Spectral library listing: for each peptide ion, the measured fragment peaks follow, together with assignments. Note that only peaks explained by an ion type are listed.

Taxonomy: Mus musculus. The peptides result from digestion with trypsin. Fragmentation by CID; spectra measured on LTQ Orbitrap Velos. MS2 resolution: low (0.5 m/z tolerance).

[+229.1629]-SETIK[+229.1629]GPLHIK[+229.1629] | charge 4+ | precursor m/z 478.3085
{313.72, 138} [y3(2+)];
{376.27, 291} [y1];
{377.17, 53} [y1 iso1];
{446.14, 28} [b2];
{447.49, 155} [y6(2+)];
{489.32, 360} [y2];
{490.32, 45} [y2 iso1];
{509.33, 97} [b5(2+)];
{512.40, 81} [b10(3+)];
{537.90, 142} [b6(2+)];
{547.28, 20} [b3];
{626.38, 68} [y3];
{643.06, 999} [b8(2+)];
{711.47, 92} [b9(2+)]
ID confidence: 99%

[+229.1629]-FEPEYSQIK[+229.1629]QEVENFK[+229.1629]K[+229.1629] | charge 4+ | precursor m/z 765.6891
{376.27, 151} [y1];
{497.92, 189} [y4(2+)];
{506.29, 214} [b2];
{611.81, 164} [y6(2+)];
{722.65, 166} [y12(3+)];
{732.18, 270} [b4];
{740.35, 118} [y8(2+)];
{777.01, 174} [y13(3+)];
{852.48, 999} [y15(3+)];
{919.77, 338} [b11(2+)];
{1033.74, 167} [b13(2+)]
ID confidence: 99%

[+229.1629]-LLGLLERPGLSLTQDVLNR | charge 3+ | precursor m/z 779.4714
{315.24, 22} [a1];
{343.19, 61} [b1];
{456.26, 55} [b2];
{501.32, 310} [y4];
{502.27, 86} [y4 iso1];
{513.36, 94} [b3];
{616.46, 32} [y5];
{626.39, 58} [b4];
{646.62, 23} [b10(2+)];
{690.01, 45} [b11(2+)];
{739.48, 55} [b5];
{740.58, 29} [b5 iso1];
{746.70, 48} [b12(2+)];
{845.45, 36} [y7];
{868.61, 76} [b6];
{912.74, 34} [y16(2+)];
{918.83, 999} [b15(2+)];
{941.28, 215} [y17(2+)];
{968.45, 138} [b16(2+)];
{997.45, 83} [y18(2+)];
{1007.62, 54} [b7-NH3];
{1008.62, 38} [b7-NH3 iso1];
{1024.94, 123} [b17(2+)];
{1045.55, 55} [y9];
{1046.57, 35} [y9 iso1];
{1081.81, 162} [b18(2+)];
{1312.69, 106} [y12];
{1313.60, 88} [y12 iso1]
ID confidence: 99%

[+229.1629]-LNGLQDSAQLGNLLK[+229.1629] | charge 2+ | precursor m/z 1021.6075
{376.34, 296} [y1];
{489.42, 171} [y2];
{599.42, 152} [a4];
{627.43, 170} [b4];
{755.47, 131} [b5];
{773.49, 436} [y5];
{870.50, 999} [b6];
{886.63, 189} [y6];
{957.51, 188} [b7];
{1085.72, 175} [y8];
{1156.54, 254} [b9];
{1172.65, 678} [y9];
{1287.70, 150} [y10]
ID confidence: 99%

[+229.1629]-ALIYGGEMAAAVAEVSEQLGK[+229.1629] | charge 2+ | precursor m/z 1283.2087
{414.26, 364} [b2];
{690.49, 331} [b4];
{747.50, 371} [b5];
{890.53, 332} [y6];
{933.43, 644} [b7];
{934.46, 435} [b7 iso1];
{989.54, 352} [y7];
{1064.45, 465} [b8];
{1076.50, 302} [y19(2+)];
{1118.57, 406} [y8];
{1135.47, 520} [b9];
{1189.50, 979} [y9];
{1190.62, 732} [y9 iso1];
{1206.54, 999} [b10];
{1207.54, 727} [b10 iso1];
{1359.63, 396} [y11];
{1430.59, 396} [y12];
{1576.69, 387} [b14];
{1577.71, 462} [b14 iso1];
{1632.73, 349} [y14];
{1633.86, 382} [y14 iso1]
ID confidence: 99%